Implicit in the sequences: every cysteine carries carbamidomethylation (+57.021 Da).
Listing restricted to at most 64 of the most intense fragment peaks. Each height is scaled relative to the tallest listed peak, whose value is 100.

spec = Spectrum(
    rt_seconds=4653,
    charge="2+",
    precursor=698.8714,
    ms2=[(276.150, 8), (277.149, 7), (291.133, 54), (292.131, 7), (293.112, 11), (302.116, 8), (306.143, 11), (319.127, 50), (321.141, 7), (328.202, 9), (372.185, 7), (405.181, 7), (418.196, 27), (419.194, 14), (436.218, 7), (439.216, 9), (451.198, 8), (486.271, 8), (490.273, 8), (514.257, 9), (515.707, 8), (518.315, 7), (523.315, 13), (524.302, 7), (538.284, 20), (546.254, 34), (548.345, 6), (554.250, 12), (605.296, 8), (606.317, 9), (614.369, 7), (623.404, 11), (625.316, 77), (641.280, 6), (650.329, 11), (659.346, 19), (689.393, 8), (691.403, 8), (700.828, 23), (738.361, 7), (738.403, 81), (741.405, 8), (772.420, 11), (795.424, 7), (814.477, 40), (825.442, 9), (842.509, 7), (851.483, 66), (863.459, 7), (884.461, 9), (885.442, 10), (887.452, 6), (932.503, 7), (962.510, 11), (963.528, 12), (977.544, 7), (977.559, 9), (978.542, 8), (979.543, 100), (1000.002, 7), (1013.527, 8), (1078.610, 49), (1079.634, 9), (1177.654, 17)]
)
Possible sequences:
* [Delta:H(2)C(2)]-EYVQLISVYEK (strong, 90%)
Mods: an acetaldehyde adduct on the N-terminus
Monoisotopic mass: 1395.7286 Da
Share of listed intensity explained: 56%
Measured neutral mass: 1395.728 Da
Marked peaks: 291.133 [a2]; 293.112 [YE internal]; 319.127 [b2]; 418.196 [b3]; 439.216 [y3]; 490.273 [y8 2+]; 538.284 [y4]; 546.254 [b4]; 625.316 [y5]; 738.403 [y6]; 772.420 [b6]; 851.483 [y7]; 962.510 [y8-NH3]; 979.543 [y8]; 1078.610 [y9]

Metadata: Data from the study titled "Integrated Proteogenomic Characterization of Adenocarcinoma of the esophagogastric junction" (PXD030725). This sample is of Homo sapiens origin. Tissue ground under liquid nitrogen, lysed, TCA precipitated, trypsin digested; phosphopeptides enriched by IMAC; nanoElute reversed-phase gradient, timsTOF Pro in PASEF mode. Proteins were cut into peptides with trypsin.